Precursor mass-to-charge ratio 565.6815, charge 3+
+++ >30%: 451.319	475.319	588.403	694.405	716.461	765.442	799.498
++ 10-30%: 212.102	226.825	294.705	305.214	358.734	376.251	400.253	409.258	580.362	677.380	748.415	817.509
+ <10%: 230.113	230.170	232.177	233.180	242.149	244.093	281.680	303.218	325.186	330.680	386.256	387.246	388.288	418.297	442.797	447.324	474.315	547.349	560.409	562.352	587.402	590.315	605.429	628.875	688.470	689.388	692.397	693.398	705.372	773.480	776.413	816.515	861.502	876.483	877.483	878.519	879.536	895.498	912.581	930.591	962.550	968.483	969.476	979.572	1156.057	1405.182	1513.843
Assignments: internal-QT-18 at 212.102, internal-QT at 230.113, internal-IQ at 242.149, internal-NE at 244.093, y(2)-18^2 at 281.680, intact tag at 305.214, b(1) at 376.251, a(2) at 447.324, y(1) at 451.319, b(2) at 475.319, a(3) at 560.409, y(2)-18 at 562.352, y(2) at 580.362, b(3) at 588.403, y(3)-17 at 677.380, a(4) at 688.470, y(3) at 694.405, b(4) at 716.461, y(4)-17 at 748.415, y(4) at 765.442, b(5)-18 at 799.498, b(5) at 817.509, y(5)-17 at 861.502, y(5) at 878.519, b(6)-18 at 912.581, b(6) at 930.591, y(6)-17 at 962.550, y(6) at 979.572
Peptide matches:
- [TMTpro]-AVIQTLANEK[TMTpro] (almost certain, 99%)
PTMs: a TMTpro tag on the N-terminus and a TMTpro tag on K10; Formula: C63[13C]14H133N15[15N]4O22; Error: +0.2 ppm; Bonds covered: 9 of 9; Protein: DNA mismatch repair protein MutS (B9G79_04695, A0A1Z3N612); Protein's organism: Bdellovibrio bacteriovorus; Measured neutral mass: 1694.023 Da

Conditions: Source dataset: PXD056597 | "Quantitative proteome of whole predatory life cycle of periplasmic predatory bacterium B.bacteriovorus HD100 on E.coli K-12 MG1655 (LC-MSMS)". Species: Bdellovibrio bacteriovorus HD100. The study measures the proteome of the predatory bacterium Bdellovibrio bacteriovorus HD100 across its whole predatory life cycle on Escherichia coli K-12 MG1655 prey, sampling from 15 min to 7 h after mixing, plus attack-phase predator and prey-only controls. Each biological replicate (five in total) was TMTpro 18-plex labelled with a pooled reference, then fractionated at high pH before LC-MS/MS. Experimental condition: strain: HD100 and K-12 MG1655; material: cell pellet; genotype: wild type; medium: Ca/HEPES buffer. Proteins were digested with trypsin. The measurements were made on Orbitrap Fusion Lumos.